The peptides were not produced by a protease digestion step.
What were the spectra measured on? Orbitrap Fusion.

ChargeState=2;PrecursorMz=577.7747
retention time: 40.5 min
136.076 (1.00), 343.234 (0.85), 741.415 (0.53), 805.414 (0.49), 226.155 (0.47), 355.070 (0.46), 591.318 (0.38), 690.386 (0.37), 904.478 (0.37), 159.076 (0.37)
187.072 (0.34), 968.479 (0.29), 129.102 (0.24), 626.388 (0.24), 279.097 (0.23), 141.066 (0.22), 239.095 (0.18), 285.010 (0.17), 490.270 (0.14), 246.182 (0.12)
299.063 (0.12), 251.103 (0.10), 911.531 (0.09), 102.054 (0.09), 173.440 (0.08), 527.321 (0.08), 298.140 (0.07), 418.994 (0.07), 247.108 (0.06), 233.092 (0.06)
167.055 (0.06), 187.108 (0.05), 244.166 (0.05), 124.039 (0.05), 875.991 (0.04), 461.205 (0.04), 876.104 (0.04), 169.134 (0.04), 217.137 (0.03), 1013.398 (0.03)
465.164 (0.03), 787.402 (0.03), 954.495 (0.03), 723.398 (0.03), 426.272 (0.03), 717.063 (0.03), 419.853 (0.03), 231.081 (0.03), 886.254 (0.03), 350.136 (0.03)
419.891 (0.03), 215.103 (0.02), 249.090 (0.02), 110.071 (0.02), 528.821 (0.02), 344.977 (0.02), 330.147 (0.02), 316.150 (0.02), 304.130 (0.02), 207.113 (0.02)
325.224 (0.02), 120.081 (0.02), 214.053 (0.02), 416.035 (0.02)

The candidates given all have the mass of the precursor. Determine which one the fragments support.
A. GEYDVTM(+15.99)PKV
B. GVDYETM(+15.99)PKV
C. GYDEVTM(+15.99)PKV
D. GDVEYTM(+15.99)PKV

(A)
Tally of matched b and y ions: 10 for A, 4 for B, 6 for C and 4 for D.

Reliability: high, 99%
Explained peaks: 102.054 E immonium | 136.076 Y immonium | 159.076 a2 | 187.072 b2 | 187.108 int(DV-CO) | 215.103 int(DV) | 226.155 int(PK) | 231.081 int(TM(+15.99)-H2O) | 246.182 y2 | 249.090 int(TM(+15.99)) | 251.103 int(YD-CO) | 279.097 int(YD) | 298.140 int(DVT-H2O) | 316.150 int(DVT) | 325.224 y3-H2O | 343.234 y3 | 350.136 b3 | 426.272 y4-CH4SO | 465.164 b4 | 490.270 y4 | 527.321 y5-CH4SO | 591.318 y5 | 626.388 y6-CH4SO | 690.386 y6 | 741.415 y7-CH4SO | 787.402 y7-H2O | 805.414 y7 | 904.478 y8-CH4SO | 968.479 y8